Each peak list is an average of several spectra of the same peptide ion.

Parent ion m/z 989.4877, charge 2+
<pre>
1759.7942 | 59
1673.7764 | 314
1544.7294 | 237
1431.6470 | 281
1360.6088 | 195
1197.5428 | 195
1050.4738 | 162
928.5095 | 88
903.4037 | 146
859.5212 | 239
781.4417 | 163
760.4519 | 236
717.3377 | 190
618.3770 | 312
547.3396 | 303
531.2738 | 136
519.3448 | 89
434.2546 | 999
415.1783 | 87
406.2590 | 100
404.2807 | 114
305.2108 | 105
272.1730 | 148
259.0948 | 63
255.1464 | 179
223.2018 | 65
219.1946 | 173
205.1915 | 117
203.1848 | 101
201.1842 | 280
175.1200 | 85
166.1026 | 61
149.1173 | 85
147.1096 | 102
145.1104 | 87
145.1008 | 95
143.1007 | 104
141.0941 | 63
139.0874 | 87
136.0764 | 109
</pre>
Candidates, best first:
* (itraq8)-EIAYFFGEGEVC(cam)PR (confidence 99%)
Molecular formula: C83[13C]7H132N21[15N]O26S
Calculated monoisotopic mass: 1976.9609 Da
Bond coverage: 10 of 13
Order not shown by the fragments: G7-E8, G9-E10, V11-C12
Marked peaks: {"Y immonium": 136.0764, "y1": 175.1200, "y2-NH3": 255.1464, "y2": 272.1730, "tag ion": 305.2108, "a1": 406.2590, "y3-NH3": 415.1783, "b1": 434.2546, "a2": 519.3448, "y4": 531.2738, "b2": 547.3396, "b3": 618.3770, "y6": 717.3377, "b4": 781.4417, "y8": 903.4037, "b5": 928.5095, "y9": 1050.4738, "y10": 1197.5428, "y11": 1360.6088, "y12": 1431.6470, "y13": 1544.7294}

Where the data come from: organism=Escherichia coli. Fragmented using HCD.